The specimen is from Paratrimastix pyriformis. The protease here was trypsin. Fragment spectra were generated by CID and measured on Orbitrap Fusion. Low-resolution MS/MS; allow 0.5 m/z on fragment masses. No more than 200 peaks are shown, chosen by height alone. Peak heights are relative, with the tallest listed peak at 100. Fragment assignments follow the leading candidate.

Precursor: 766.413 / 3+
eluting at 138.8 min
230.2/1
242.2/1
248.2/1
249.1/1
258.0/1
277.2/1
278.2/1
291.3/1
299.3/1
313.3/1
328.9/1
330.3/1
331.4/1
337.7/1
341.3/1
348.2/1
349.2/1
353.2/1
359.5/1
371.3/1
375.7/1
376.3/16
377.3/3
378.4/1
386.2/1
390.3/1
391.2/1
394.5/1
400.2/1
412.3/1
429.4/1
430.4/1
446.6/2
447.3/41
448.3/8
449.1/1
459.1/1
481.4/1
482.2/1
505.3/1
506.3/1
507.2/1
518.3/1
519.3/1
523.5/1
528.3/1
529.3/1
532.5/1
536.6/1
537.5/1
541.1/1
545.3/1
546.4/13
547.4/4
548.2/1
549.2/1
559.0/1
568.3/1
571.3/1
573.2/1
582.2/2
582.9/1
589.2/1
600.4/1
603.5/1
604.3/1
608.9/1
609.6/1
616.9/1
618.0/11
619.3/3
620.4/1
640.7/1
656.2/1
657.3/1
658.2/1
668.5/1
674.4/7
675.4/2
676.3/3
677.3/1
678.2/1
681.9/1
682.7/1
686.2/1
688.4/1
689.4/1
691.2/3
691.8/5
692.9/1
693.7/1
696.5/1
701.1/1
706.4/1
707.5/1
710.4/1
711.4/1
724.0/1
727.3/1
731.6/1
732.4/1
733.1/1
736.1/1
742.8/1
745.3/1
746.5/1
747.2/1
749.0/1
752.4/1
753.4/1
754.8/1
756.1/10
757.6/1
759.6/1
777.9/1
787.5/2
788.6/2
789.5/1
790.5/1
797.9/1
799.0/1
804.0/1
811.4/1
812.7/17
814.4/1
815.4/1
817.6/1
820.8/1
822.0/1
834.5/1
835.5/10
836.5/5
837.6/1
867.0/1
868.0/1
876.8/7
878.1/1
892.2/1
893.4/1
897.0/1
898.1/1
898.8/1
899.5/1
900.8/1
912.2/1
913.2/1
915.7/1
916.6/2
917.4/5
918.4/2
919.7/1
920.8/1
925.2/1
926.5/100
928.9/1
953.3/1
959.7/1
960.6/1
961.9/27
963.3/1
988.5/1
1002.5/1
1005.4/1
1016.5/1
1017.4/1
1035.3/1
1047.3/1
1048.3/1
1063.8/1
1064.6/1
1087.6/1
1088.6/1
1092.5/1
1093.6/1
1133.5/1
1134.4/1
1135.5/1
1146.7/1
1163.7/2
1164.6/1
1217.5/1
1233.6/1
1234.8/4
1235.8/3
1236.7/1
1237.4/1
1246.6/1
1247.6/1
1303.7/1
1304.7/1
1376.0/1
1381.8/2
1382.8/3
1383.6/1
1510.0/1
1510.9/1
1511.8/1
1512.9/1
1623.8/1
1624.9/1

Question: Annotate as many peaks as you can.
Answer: 376.3 (y1), 447.3 (y2), 546.4 (y3), 619.3 (b3), 835.5 (b5), 1234.8 (b9), 618.0 (b9^2), 691.8 (b10^2), 756.1 (b11^2), 812.7 (b12^2), 876.8 (b13^2), 961.9 (b15^2), 448.3 (y2 isotope), 547.4 (y3 isotope), 620.4 (b3 isotope), 836.5 (b5 isotope), 1235.8 (b9 isotope)

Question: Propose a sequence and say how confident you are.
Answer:
1. [TMT6plex]-FEISEPC[Carbamidomethyl]AAFELQVAK[TMT6plex] (near certain)

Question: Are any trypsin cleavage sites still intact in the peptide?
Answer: No.

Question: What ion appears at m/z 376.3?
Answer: Assignment for m/z 376.3: y1, i.e. the last residue (K), charge 1+.